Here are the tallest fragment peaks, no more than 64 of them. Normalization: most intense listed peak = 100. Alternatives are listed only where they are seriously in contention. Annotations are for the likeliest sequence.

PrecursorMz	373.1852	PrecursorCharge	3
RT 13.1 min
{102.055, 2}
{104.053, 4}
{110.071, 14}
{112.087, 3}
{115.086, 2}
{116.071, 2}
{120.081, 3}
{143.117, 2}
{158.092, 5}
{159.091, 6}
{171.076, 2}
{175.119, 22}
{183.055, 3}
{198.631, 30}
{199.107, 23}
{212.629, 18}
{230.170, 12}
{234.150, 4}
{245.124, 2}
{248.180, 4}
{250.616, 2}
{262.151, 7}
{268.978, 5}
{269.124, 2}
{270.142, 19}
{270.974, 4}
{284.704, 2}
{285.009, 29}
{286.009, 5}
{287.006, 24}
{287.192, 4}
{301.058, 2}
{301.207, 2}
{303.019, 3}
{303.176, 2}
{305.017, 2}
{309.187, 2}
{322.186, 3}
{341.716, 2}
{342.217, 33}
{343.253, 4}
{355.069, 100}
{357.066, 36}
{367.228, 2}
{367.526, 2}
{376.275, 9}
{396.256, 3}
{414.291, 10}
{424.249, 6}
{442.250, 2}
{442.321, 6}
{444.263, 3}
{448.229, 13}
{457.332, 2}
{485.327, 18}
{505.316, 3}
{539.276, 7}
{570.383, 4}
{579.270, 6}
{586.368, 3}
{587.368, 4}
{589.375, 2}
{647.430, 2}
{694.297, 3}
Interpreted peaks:
175.119: y1
262.151: y2
448.229: y3
579.270: y4
694.297: y5
287.192: b1
424.249: b2
212.629: b2 2+
539.276: b3
270.142: b3 2+
158.092: y1-NH3
245.124: y2-NH3
396.256: a2
104.053: immonium M
110.071: immonium H
112.087: immonium R-NH3
159.091: immonium W
230.170: whole tag
Best hit: [TMT6plex]-GHDMWSR
Match confidence: almost certain, 99%
Modified residues: a TMT 6/10/11-plex tag on the N-terminus
Calculated mass: 1116.5338 Da
Intensity explained: 27%
Neutral mass: 1116.534 Da

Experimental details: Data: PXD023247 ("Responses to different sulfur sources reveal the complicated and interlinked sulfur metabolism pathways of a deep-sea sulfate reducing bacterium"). Origin (species): Oceanidesulfovibrio marinus. Sample details: run type: fraction series; strain: CS1; material: cells. Digest: trypsin. The peptide ions were fragmented by HCD; the mass spectrometer was Q Exactive Plus.